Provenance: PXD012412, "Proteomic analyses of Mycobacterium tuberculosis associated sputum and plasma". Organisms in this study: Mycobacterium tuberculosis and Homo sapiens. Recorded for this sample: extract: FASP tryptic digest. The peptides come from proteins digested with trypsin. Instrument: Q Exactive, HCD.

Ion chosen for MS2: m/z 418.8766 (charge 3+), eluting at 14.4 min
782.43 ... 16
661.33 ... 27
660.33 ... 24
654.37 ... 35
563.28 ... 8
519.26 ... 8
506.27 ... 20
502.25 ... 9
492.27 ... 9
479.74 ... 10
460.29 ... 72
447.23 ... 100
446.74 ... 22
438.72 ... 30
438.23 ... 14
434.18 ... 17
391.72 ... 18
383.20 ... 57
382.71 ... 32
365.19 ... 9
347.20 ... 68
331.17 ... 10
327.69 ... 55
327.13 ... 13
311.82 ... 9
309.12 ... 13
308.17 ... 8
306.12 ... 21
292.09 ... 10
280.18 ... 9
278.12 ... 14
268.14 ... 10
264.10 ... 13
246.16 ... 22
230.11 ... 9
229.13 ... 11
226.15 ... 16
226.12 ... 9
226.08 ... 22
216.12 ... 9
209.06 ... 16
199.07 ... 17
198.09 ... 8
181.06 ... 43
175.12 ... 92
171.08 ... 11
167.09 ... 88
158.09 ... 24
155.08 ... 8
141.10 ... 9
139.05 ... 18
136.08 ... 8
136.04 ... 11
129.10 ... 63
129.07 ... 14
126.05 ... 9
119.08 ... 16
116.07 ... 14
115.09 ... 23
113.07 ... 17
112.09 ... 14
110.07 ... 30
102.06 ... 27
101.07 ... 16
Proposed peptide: ENTQQH[+57.0215]ITAR [strong, 90%]
PTMs: carbamidomethylation on H6 | Chemical formula: C50H83N19O19 | Calculated mass: 1253.6113 Da | Matched intensity: 53% | Backbone bonds with an ion: 7 of 9 | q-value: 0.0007 | Protein: Cathepsin G (CTSG, P08311) | Position in protein: 83-92 | Measured neutral mass: 1253.608 Da | Residues whose order the peaks leave open: E1-N2, T3-Q4
Peak identities:
782.43 ... 16 y6
661.33 ... 27 ?
660.33 ... 24 ?
654.37 ... 35 y5
563.28 ... 8 ?
519.26 ... 8 ?
506.27 ... 20 y8 2+
502.25 ... 9 ?
492.27 ... 9 ?
479.74 ... 10 ?
460.29 ... 72 y4
447.23 ... 100 y7-NH3 2+
446.74 ... 22 y7-H2O 2+
438.72 ... 30 ?
438.23 ... 14 ?
434.18 ... 17 ?
391.72 ... 18 y6 2+
383.20 ... 57 y6-NH3 2+
382.71 ... 32 y6-H2O 2+
365.19 ... 9 ?
347.20 ... 68 y3
331.17 ... 10 ?
327.69 ... 55 y5 2+
327.13 ... 13 b3-H2O
311.82 ... 9 ?
309.12 ... 13 ?
308.17 ... 8 int. H[+57.0215]I
306.12 ... 21 ?
292.09 ... 10 ?
280.18 ... 9 int. H[+57.0215]I-CO
278.12 ... 14 ?
268.14 ... 10 ?
264.10 ... 13 ?
246.16 ... 22 y2
230.11 ... 9 int. TQ
229.13 ... 11 y2-NH3
226.15 ... 16 ?
226.12 ... 9 ?
226.08 ... 22 b2-H2O
216.12 ... 9 ?
209.06 ... 16 ?
199.07 ... 17 ?
198.09 ... 8 ?
181.06 ... 43 ?
175.12 ... 92 y1
171.08 ... 11 ?
167.09 ... 88 ?
158.09 ... 24 y1-NH3
155.08 ... 8 ?
141.10 ... 9 ?
139.05 ... 18 ?
136.08 ... 8 ?
136.04 ... 11 ?
129.10 ... 63 ?
129.07 ... 14 ?
126.05 ... 9 ?
119.08 ... 16 ?
116.07 ... 14 ?
115.09 ... 23 ?
113.07 ... 17 ?
112.09 ... 14 R-NH3 immonium
110.07 ... 30 H immonium
102.06 ... 27 a1
101.07 ... 16 Q immonium